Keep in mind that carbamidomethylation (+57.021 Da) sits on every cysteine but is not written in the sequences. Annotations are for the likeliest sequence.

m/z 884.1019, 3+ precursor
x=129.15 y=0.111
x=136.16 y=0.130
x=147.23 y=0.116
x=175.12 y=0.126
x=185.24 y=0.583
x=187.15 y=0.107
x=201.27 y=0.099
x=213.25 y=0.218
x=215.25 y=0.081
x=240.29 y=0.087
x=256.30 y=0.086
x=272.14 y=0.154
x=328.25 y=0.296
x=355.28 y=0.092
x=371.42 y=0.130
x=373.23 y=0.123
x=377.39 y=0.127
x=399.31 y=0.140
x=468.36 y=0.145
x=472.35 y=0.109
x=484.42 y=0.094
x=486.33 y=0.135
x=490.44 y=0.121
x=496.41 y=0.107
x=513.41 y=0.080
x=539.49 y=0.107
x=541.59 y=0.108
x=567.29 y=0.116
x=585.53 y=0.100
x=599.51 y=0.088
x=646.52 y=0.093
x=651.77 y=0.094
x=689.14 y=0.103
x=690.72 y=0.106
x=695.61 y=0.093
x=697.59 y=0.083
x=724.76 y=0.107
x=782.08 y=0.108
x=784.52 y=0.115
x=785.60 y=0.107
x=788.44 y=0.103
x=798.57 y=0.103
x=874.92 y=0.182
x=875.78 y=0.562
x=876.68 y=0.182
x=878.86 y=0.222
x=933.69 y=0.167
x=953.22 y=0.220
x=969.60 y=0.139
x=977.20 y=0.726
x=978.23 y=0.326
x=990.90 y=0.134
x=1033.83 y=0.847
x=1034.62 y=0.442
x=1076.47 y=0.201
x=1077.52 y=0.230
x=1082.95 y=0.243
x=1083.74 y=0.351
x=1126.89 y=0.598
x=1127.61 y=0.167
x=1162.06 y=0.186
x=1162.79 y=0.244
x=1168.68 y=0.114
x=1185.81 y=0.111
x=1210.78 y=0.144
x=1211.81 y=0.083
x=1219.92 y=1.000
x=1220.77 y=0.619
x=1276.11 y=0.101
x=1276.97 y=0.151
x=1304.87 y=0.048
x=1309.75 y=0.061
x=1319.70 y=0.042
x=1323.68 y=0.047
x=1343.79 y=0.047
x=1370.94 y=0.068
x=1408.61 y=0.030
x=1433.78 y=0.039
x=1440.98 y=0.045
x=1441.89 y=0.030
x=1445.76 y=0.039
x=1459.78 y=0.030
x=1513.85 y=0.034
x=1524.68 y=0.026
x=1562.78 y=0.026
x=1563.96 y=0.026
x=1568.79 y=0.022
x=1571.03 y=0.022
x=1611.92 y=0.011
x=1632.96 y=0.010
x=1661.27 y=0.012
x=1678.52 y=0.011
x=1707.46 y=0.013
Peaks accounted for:
m/z 1219.92: y22^2+
m/z 1033.83: y18^2+
m/z 977.20: y17^2+
m/z 1126.89: y20^2+
m/z 185.24: a2
m/z 328.25: b3
m/z 1082.95: y19^2+
m/z 213.25: b2
m/z 1162.06: y21^2+
m/z 933.69: y16^2+
m/z 468.36: b5-18
m/z 1210.78: y22-18^2+
m/z 399.31: b4
m/z 486.33: b5
m/z 136.16: immonium Y
m/z 377.39: y3
m/z 490.44: y4
m/z 147.23: y1
m/z 567.29: b6-18
m/z 129.15: y1-18
m/z 472.35: y4-18
m/z 782.08: y13^2+
m/z 690.72: y6
m/z 1276.11: y23^2+
m/z 585.53: b6
m/z 651.77: y17^3+
m/z 1433.78: y12
m/z 1562.78: y13
m/z 1563.96: y13 iso1
Match: VLDASVLSSTDEHEYGAWTVLTEK
Estimated confidence: 99%
Modifications: none; Formula: C117H180N28O42; Calculated mass: 2649.2810 Da; Precursor mass error: +1.1 ppm; Intensity explained: 46%; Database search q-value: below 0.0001; Neutral mass: 2649.284 Da

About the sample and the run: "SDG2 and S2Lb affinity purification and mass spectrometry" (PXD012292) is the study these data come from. The specimen is from Arabidopsis thaliana. Anti-GFP or anti-MYC trap immunoprecipitation from 10-day-old seedlings in modified RIPA buffer; single SDS-PAGE gel slice, in-gel trypsin/LysC digestion; nanoLC C18 100-min gradient on Orbitrap Fusion, HCD MS/MS in ion trap. Recorded for this sample: material: seedlings; time: 10 days old. Peptides were produced with trypsin as the protease. Mass spectrometer: Orbitrap Fusion. The fragment scans are low resolution (about ±0.5 m/z).